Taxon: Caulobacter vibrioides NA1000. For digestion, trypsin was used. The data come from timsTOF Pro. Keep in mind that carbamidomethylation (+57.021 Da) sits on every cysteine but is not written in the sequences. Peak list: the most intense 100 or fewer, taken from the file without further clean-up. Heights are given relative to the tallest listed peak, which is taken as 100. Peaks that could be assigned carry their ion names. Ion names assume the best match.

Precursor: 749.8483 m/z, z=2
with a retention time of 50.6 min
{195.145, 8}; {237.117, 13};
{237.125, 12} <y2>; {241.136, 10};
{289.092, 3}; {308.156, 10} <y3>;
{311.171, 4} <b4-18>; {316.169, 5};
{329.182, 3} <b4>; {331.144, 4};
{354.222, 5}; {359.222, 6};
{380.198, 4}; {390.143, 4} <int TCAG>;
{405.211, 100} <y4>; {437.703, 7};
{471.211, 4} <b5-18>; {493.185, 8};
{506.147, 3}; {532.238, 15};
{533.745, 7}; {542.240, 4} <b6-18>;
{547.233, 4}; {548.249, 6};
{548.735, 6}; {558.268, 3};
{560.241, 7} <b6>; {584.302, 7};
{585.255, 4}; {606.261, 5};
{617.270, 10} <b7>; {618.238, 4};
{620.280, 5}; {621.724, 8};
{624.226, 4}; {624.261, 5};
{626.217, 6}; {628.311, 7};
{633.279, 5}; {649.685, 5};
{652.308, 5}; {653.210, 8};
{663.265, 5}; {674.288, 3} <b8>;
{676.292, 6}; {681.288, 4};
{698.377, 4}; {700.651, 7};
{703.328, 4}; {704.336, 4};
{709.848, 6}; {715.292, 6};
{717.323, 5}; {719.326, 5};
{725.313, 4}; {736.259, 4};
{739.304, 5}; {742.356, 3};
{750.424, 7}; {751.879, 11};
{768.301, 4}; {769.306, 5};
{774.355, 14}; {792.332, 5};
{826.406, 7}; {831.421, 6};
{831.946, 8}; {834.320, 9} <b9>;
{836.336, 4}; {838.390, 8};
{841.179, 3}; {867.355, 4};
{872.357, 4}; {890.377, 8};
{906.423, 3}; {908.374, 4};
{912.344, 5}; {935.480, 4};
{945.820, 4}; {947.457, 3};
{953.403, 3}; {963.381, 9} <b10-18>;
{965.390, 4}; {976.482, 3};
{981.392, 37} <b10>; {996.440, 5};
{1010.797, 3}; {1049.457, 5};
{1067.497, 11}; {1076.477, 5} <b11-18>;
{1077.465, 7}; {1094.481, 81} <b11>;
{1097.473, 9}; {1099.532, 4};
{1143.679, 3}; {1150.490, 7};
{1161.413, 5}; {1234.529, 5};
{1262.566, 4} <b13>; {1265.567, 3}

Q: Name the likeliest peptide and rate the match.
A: AGVTCAGGCFIPAAF
Confidence: 99%

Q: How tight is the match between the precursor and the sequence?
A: Calculation gives m/z 749.8445, hence an error of +5.1 ppm.

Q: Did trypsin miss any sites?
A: Count: 0.

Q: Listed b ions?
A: b4, b6, b7, b8, b9, b10, b11 and b13.